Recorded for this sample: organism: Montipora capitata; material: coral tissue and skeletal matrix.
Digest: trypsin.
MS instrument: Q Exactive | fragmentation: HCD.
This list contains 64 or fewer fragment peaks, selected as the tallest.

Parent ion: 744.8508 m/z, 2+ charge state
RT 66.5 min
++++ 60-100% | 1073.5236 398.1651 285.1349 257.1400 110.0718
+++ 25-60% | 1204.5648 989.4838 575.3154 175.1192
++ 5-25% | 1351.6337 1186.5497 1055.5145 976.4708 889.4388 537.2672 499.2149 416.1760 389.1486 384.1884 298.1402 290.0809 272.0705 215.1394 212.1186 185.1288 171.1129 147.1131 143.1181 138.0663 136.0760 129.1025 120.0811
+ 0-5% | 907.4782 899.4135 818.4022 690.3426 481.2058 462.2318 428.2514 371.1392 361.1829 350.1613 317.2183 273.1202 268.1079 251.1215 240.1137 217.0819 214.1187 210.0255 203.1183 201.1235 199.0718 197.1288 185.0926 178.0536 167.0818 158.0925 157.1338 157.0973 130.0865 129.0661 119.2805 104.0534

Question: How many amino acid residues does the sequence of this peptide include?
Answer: 13 residues in total.

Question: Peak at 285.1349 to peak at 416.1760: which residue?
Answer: The difference is 131.0411, which corresponds to methionine (M), residue mass 131.0405.

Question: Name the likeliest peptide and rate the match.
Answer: HFMPSAQDLTADR 99%

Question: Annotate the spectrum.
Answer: y1 +R = 175.1192, y3 +AD = 361.1829, y4 +T = 462.2318, y5 +L = 575.3154, y6 +D = 690.3426, y7 +Q = 818.4022, y8 +A = 889.4388, y9 +S = 976.4708, y10 +P = 1073.5236, y10(2+) = 537.2672, y11 +M = 1204.5648, y12 +F = 1351.6337, b2 +HF = 285.1349, b3 +M = 416.1760, y1-NH3 = 158.0925, y2-NH3 = 273.1202, y10-H2O = 1055.5145, y11-H2O = 1186.5497, b3-H2O = 398.1651, a2 = 257.1400, internal PS-CO = 157.0973, internal PS-H2O = 167.0818, internal PS = 185.0926, internal LT-H2O = 197.1288, internal LT = 215.1394, internal PSAQ = 384.1884, internal PSAQD = 499.2149, immonium M = 104.0534, immonium H = 110.0718, immonium F = 120.0811

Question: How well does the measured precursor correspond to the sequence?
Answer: Error +2.9 ppm vs. calculated m/z 744.8486.

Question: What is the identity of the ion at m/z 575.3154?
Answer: The annotation at m/z 575.3154 is y5, which stands for the last 5 residues (LTADR), charge 1+.